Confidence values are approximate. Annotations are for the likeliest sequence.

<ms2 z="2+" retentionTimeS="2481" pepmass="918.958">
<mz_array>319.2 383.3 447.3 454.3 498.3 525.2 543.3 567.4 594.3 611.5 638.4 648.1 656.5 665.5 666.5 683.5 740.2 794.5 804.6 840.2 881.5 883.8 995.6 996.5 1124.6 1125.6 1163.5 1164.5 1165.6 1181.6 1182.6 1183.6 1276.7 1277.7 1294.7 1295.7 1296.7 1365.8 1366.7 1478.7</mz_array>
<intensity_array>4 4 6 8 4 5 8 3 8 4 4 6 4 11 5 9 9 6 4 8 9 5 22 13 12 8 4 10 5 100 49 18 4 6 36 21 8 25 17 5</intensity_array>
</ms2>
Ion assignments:
1181.6: y11
1182.6: y11 M+1
1294.7: y12
1365.8: y13
995.6: y9
1295.7: y12 M+1
1366.7: y13 M+1
996.5: y9 M+1
1124.6: y10
665.5: y6
1164.5: y11-NH3
881.5: y8
740.2: y14^2
683.5: y13^2
454.3: b5-H2O
594.3: y5
1125.6: y10 M+1
840.2: y16^2
543.3: b6
794.5: y7
1277.7: y12-NH3
447.3: y4
648.1: y12^2
666.5: y6 M+1
1165.6: y11-NH3 M+1
1478.7: y14
525.2: b6-H2O
319.2: y3
656.5: b7
638.4: b7-H2O
1276.7: y12-H2O
804.6: y15^2
1163.5: y11-H2O
498.3: y9^2
Call: ASAELALGENSEAFKSGR
Estimated confidence: 99%
Competing matches: nothing close
Formula: C77H125N23O29
Theoretical neutral mass: 1835.9014 Da
Share of listed intensity explained: 92%
Bond coverage: 14 of 17
Protein: Aspartate aminotransferase, mitochondrial (GOT2, P00508)
Residues: 101-118
Order taken from the database: A1-S2, S16-R18

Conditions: Derived from Gallus gallus. Conditions of this sample: material: spermatozoa. Enzyme used for proteolysis: trypsin. Acquisition was done on LTQ Orbitrap Velos. Fragment masses are of low resolution, good to about 0.5 m/z.